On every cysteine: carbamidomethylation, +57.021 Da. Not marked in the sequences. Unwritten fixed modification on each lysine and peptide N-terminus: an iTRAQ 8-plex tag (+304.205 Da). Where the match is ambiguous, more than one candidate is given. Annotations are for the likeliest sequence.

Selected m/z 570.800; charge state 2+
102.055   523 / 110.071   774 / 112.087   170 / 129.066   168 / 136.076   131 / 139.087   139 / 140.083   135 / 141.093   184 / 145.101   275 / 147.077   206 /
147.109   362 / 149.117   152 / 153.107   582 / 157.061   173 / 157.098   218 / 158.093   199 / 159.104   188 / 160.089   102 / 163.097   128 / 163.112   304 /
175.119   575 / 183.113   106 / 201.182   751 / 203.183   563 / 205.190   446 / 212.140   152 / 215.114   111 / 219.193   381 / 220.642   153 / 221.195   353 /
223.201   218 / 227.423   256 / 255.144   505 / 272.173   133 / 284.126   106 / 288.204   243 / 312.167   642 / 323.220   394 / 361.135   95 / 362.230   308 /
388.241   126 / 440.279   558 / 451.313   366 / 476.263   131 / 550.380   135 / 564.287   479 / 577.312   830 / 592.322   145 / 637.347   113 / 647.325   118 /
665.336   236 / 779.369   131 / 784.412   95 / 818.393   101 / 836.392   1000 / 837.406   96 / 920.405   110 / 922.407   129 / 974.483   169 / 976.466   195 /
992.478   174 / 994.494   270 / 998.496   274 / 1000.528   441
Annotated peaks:
175.12	y1+ +R
272.17	y2+ +P
476.26	y4+ +FG
577.31	y5+ +T
779.37	y7+ +SD
362.23	b1+ +G
564.29	b3+ +SD
665.34	b4+ +T
158.09	y1-NH3+
255.14	y2-NH3+
312.17	y3-NH3+
647.33	b4-H2O+
637.35	a4+
112.09	R-NH3 immonium
Call: GSDTFGPR, probability 95%
Modified residues: only the fixed ones; Backbone bonds with an ion: 5 of 7; Measured neutral mass: 1139.585 Da; Order not fixed by the main ion series: S2-D3, F5-G6

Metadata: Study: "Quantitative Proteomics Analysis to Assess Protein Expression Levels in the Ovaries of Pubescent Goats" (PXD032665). Sample from Capra hircus. Experimental condition: strain: Anhui white goat; material: ovary; itraq mix: prepubertal and pubertal ovaries. Enzyme used for proteolysis: trypsin. Instrument | Q Exactive HF.